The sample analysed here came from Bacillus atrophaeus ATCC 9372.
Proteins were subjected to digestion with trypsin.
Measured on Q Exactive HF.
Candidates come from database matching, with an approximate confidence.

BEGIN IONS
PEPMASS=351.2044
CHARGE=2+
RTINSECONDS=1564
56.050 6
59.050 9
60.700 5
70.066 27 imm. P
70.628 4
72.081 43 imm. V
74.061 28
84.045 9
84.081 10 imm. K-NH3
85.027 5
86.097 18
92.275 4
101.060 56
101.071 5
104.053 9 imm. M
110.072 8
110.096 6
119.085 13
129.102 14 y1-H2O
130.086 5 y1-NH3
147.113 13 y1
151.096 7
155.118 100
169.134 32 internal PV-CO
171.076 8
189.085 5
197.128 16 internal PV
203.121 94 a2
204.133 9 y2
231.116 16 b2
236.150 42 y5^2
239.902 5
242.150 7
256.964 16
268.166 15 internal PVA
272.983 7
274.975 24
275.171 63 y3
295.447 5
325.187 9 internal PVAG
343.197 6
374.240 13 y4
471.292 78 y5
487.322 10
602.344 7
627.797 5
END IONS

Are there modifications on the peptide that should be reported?
Negative.

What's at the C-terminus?
Lysine, written K.

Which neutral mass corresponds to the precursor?
700.394 Da [(m/z − 1.00728) × 2].

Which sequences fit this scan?
VMPVAGK [confident, 99%]

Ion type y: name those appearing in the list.
y1, y2, y3, y4 and y5.

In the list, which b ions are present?
b2.

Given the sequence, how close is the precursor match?
The expected m/z is 351.2044, making the error +0.1 ppm.

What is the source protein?
Permease IIC component (BATR1942_17130, A0ABN3ZFH6), residues 12 to 18.